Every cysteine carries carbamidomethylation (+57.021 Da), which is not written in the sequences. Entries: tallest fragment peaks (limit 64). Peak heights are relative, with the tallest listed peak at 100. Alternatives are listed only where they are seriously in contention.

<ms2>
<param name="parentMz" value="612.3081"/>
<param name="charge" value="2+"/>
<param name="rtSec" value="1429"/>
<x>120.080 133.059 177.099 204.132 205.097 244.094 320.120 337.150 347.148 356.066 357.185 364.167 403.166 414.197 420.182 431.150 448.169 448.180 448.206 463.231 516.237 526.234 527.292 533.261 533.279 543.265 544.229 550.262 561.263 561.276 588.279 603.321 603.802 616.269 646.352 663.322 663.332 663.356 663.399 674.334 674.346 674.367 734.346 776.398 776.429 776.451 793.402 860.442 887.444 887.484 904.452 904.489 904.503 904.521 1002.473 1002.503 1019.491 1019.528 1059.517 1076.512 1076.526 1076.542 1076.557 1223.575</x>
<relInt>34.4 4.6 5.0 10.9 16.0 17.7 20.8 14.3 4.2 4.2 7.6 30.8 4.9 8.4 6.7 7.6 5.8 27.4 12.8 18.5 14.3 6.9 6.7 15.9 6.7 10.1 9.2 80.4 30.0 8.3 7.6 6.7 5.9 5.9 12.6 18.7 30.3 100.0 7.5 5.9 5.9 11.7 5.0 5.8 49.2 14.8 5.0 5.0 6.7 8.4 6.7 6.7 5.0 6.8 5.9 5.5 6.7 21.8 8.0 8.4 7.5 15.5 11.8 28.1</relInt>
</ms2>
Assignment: FGDQIISVCGK (confidence 0.99)
Elemental formula: C53H86N14O17S
Calculated mass: 1222.6016 Da
Matched intensity: 66%
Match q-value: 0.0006
Protein: PDZ/DHR/GLGF domain protein (X801_00419, A0A1S8XAB9)
Protein's organism: Opisthorchis viverrini
Residues the ladder does not order: G10-K11
Identified fragments: 120.080 is F immonium, 177.099 is a2, 204.132 is y2, 205.097 is b2, 244.094 is int DQ, 320.120 is b3, 364.167 is y3, 414.197 is int GDQI, 420.182 is a4, 431.150 is b4-NH3, 448.180 is b4, 463.231 is y4, 533.261 is a5, 543.265 is b5-H2O, 544.229 is b5-NH3, 550.262 is y5, 561.263 is b5, 603.802 is precursor-NH3(2+), 646.352 is a6, 663.356 is y6, 674.346 is b6, 776.429 is y7, 860.442 is b8, 887.484 is y8-NH3, 904.489 is y8, 1002.473 is b9-H2O, 1002.503 is y9-NH3, 1019.528 is y9, 1059.517 is b10-H2O, 1076.542 is y10

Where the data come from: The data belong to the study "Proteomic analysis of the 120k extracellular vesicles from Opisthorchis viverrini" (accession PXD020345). Sample organism: Opisthorchis viverrini. Sample details: material: 120k extracellular vesicles from adult worm excretory/secretory products; medium: RPMI 1640 with 1% glucose; extract: intravesicular cargo proteins (sonication release); fraction: gel slice 4. Digestion protease: trypsin. Measurements were performed with TripleTOF 6600 as the instrument.